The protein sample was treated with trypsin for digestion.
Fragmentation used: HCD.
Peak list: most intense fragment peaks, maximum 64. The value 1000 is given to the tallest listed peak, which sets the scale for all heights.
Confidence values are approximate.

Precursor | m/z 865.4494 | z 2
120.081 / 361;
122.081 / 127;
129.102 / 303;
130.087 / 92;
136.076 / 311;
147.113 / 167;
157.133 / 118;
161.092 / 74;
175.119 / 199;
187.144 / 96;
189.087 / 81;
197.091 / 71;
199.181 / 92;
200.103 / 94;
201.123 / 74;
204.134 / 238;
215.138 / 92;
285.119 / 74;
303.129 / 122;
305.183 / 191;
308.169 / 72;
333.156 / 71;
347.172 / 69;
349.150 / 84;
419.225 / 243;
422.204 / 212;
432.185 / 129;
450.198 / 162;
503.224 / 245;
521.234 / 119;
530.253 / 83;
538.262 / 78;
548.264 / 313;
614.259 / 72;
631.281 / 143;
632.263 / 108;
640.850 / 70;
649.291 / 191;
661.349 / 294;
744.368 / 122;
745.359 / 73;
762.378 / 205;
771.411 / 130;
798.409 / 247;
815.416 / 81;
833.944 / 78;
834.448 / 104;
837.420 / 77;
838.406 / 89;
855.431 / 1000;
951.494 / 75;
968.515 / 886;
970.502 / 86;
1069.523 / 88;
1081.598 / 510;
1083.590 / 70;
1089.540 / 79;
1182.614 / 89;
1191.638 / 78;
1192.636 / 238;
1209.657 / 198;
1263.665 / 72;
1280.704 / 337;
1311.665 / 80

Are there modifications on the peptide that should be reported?
No, none to report.

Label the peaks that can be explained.
147.113 y1 +K; 204.134 y2 +G; 305.183 y3 +T; 419.225 y4 +N; 548.264 y5 +E; 661.349 y6 +I; 798.409 y7 +H; 855.431 y8 +G; 968.515 y9 +I; 1081.598 y10 +I; 1209.657 y11 +Q; 1280.704 y12 +A; 640.850 y12^2; 771.411 y15^2 +GGF; 189.087 b2 +TS; 303.129 b4 +GG; 450.198 b5 +F; 521.234 b6 +A; 649.291 b7 +Q; 762.378 b8 +I; 1182.614 b12; 1311.665 b13 +E; 129.102 y1-18; 130.087 y1-17; 530.253 y5-18; 837.420 y8-18; 838.406 y8-17; 951.494 y9-17; 1191.638 y11-18; 1192.636 y11-17; 1263.665 y12-17; 285.119 b4-18; 432.185 b5-18; 503.224 b6-18; 631.281 b7-18; 632.263 b7-17; 744.368 b8-18; 161.092 a2; 422.204 a5; 200.103 int(AQ); 308.169 int(IGH); 333.156 int(GGFA); 347.172 int(FAQ); 349.150 int(SGGF); 120.081 immonium F

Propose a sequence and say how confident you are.
1. TSGGFAQIIGHIENTGK [very strong]

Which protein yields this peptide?
Ribosomal protein L2 C-terminal domain-containing protein (PANT1444_LOCUS7450, A0A7S0EFU0, Phaeocystis antarctica), residues 136 to 152.

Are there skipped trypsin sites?
Count: 0.

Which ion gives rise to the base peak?
The m/z 855.431 peak is y8, meaning the last 8 residues (GHIENTGK), charge 1+.

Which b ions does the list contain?
b2, b4, b5, b6, b7, b8, b12 and b13.